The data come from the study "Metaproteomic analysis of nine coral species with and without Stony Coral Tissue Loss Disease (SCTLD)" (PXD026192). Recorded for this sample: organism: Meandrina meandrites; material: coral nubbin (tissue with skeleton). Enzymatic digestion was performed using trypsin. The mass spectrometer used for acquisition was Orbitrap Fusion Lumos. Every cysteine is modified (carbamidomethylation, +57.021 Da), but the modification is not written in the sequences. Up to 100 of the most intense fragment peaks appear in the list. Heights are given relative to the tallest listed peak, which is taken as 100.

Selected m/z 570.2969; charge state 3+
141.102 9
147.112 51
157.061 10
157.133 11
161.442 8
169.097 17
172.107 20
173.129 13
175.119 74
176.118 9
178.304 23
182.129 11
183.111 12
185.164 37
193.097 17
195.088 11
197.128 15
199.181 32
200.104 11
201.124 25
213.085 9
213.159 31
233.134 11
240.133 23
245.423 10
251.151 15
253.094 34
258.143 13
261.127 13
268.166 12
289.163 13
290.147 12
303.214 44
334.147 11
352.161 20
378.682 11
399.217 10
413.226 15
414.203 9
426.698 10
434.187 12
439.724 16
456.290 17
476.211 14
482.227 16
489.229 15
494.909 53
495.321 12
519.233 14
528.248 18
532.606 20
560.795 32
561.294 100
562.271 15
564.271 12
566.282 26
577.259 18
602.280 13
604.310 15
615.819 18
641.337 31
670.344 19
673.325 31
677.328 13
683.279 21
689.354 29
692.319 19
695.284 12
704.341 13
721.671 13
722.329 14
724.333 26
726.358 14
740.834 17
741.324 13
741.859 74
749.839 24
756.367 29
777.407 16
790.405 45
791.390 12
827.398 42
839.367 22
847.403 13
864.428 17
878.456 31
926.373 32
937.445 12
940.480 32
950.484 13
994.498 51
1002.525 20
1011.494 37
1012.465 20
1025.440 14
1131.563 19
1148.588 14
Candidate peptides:
- ILHDVHGFTEQEKR [very strong]
Chemical formula: C75H117N23O23; Calculated monoisotopic mass: 1707.8693 Da; Mass error: -0.2 ppm; Intensity explained: 28%; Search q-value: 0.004
Peak assignments:
175.119	y1
199.181	a2
240.133	b4++
303.214	y2
352.161	int HDV
494.909	y12+++
532.606	y13+++
566.282	y9++
615.819	y10++
673.325	y11++
689.354	y5
741.859	y12++
790.405	y6
994.498	y8
1002.525	b9-H2O
1131.563	y9